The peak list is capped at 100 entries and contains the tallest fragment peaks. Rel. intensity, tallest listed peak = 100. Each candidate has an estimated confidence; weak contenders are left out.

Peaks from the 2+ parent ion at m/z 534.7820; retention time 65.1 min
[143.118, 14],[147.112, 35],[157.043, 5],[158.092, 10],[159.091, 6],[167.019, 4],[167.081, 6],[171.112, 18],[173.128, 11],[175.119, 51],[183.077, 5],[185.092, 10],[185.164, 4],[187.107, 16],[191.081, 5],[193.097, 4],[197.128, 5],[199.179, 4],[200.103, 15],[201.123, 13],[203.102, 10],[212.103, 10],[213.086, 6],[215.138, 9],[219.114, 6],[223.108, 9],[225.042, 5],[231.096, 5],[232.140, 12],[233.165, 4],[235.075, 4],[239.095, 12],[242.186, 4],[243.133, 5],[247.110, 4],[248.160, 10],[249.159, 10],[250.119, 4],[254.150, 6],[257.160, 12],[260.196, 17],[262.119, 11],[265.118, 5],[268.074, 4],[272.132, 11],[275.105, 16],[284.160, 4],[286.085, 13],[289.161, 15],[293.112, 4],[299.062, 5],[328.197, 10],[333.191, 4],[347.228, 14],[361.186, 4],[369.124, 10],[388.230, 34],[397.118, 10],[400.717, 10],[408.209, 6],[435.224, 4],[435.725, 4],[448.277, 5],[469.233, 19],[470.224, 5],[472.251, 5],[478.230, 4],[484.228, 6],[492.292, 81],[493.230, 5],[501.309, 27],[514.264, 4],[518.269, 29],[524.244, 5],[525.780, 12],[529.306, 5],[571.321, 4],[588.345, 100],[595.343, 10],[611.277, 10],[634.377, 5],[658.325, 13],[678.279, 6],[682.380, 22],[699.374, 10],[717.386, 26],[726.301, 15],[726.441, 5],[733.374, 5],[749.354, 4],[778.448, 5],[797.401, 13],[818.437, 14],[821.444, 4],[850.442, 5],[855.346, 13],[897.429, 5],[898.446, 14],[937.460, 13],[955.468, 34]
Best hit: LGTDSFTSIK
Assignment confidence: 0.99
Modifications: none
Monoisotopic mass: 1067.5499 Da
Cleavages seen: 9 of 9
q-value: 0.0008
Protein match: Zinc finger, BED-type containing 6 (Zbed6, A0A8I6ACD0)
Marked peaks:
a2: 143.12
y1: 147.11
b2: 171.11
y2-H2O: 242.19
b3-H2O: 254.15
y2: 260.20
y3: 347.23
y4: 448.28
y9-H2O++: 469.23
parent-H2O++: 525.78
y5: 595.34
y6: 682.38
y7: 797.40
y8: 898.45
y9-H2O: 937.46
y9: 955.47

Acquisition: The sample was sourced from Rattus norvegicus. The sample: material: beta cell line (insulinoma cells); extract: anti-FLAG co-immunoprecipitate, on-bead tryptic digest. The digesting enzyme was trypsin. The mass spectrometer used was Q Exactive, with HCD as the fragmentation method.